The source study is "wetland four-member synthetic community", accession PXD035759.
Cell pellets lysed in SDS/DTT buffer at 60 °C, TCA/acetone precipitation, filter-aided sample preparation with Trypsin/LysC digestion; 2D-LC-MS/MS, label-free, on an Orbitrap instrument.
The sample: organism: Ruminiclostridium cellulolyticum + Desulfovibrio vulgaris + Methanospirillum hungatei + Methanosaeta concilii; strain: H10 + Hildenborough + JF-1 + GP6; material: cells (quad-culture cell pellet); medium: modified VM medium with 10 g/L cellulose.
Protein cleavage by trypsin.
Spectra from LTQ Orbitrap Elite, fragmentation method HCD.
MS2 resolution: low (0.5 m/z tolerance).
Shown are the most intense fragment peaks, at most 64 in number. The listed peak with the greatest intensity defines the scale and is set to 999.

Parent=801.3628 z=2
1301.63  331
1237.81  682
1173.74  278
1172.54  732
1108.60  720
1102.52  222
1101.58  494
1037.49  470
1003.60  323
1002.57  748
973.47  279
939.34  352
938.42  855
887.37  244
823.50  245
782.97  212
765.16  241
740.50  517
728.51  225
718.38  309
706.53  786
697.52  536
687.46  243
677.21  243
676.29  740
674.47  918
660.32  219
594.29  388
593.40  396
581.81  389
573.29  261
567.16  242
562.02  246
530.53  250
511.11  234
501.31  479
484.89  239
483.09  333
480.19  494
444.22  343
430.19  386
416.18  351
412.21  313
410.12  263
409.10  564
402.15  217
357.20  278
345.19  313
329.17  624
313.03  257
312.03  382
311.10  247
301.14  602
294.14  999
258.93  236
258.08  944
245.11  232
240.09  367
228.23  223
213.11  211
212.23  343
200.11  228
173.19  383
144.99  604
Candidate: TAQEAVDFM[+15.9949]IADM[+15.9949]K (secure)
PTMs: oxidation on M9 and oxidation on M13; Elemental formula: C67H108N16O25S2; Precursor error: -0.2 ppm; Bonds covered: 11 of 13; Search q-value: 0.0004; Protein's organism: Ruminiclostridium cellulolyticum; Observed mass: 1600.711 Da; Order not shown by the fragments: T1-A2, M13-K14
What each peak is: 294.14 (y2); 409.10 (y3); 480.19 (y4); 593.40 (y5); 740.50 (y6); 887.37 (y7); 444.22 (y7²⁺); 1002.57 (y8); 1101.58 (y9); 1172.54 (y10); 1301.63 (y11); 173.19 (b2); 301.14 (b3); 430.19 (b4); 501.31 (b5); 412.21 (b4-H2O); 144.99 (a2); 402.15 (a4); 687.46 (a7); 1003.60 (y8 iso1); 1102.52 (y9 iso1); 1173.74 (y10 iso1)